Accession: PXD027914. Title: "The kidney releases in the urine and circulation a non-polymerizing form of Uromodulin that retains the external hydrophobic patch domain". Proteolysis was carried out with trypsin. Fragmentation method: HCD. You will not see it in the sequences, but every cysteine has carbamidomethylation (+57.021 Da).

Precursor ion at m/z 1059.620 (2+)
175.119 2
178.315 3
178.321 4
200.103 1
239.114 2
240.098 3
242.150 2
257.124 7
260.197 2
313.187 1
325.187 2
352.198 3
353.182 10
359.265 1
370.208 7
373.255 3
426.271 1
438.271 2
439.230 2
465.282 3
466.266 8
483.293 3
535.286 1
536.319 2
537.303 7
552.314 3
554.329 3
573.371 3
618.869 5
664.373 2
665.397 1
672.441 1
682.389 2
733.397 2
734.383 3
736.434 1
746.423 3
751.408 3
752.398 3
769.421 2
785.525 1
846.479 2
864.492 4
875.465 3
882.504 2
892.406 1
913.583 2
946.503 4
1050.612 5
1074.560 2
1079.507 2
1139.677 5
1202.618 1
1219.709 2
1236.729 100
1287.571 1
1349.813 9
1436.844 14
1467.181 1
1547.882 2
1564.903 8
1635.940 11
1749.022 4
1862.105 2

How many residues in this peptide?
Residue count: 19.

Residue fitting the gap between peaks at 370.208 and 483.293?
The spacing comes out at 113.085. That corresponds to leucine or isoleucine (L/I), residue mass 113.084.

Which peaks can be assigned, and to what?
- 175.119: y1
- 373.255: y3
- 573.371: y5
- 672.441: y6
- 785.525: y7
- 913.583: y8
- 1139.677: y10
- 1236.729: y11
- 618.869: y11^2
- 1349.813: y12
- 1436.844: y13
- 1564.903: y14
- 1635.940: y15
- 1749.022: y16
- 1862.105: y17
- 257.124: b2
- 370.208: b3
- 483.293: b4
- 554.329: b5
- 682.389: b6
- 769.421: b7
- 882.504: b8
- 1219.709: y11-NH3
- 1547.882: y14-NH3
- 239.114: b2-H2O
- 240.098: b2-NH3
- 352.198: b3-H2O
- 353.182: b3-NH3
- 465.282: b4-H2O
- 466.266: b4-NH3
- 536.319: b5-H2O
- 537.303: b5-NH3
- 664.373: b6-H2O
- 751.408: b7-H2O
- 752.398: b7-NH3
- 864.492: b8-H2O
- 1050.612: precursor-H2O^2
- 200.103: int AQ
- 242.150: int QL
- 313.187: int LAQ
- 426.271: int QLLA

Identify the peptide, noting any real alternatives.
QQLLAQSLPPEQLVSIVVR
How sure: 99%

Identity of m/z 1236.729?
mz=1236.729; ion=y11; description=the last 11 residues (PPEQLVSIVVR), charge 1+

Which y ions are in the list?
y1, y3, y5, y6, y7, y8, y10, y11, y12, y13, y14, y15, y16 and y17.